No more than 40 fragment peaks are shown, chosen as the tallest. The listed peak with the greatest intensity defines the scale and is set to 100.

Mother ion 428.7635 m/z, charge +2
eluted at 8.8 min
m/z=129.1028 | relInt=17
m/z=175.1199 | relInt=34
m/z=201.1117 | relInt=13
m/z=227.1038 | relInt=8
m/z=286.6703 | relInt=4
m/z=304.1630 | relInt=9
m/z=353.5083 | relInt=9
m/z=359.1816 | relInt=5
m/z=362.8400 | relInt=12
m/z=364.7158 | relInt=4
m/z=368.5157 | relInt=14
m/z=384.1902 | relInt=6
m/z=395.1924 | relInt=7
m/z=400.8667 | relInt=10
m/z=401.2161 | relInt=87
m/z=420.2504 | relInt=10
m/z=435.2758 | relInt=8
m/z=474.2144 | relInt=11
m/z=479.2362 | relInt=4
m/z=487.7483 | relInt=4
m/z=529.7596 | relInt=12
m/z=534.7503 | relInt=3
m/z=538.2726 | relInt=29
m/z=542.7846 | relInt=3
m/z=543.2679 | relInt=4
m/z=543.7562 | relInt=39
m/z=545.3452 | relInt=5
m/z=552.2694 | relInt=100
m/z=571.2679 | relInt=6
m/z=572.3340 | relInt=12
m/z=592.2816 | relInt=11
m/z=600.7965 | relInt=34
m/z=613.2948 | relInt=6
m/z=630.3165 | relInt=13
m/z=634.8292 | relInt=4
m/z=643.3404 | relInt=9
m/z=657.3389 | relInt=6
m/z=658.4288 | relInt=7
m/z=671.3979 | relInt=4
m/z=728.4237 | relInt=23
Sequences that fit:
1. KGVHFIR - 99%
Modifications: none; Chemical formula: C40H65N13O8; Mass error: +5.3 ppm; Organism: Acididesulfobacillus acetoxydans; Precursor neutral mass: 855.512 Da; Order not shown by the fragments: F5-I6
Ions assigned:
y1 175.1199
y4²⁺ 286.6703
y6²⁺ 364.7158
precursor-NH3²⁺ 420.2504
y3 435.2758
y4 572.3340
y5 671.3979
y6 728.4237

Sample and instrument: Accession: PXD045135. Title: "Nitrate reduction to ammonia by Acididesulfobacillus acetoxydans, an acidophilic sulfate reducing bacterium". The origin of the sample is Acididesulfobacillus acetoxydans. Recorded for this sample: strain: DSM 29876; material: cells; medium: anoxic basal medium with glycerol and yeast extract; time: mid-exponential phase; treatment: sulfate as electron acceptor (20 mM sulfate). Digested with trypsin. Fragmentation: HCD; instrument: Orbitrap Exploris 480.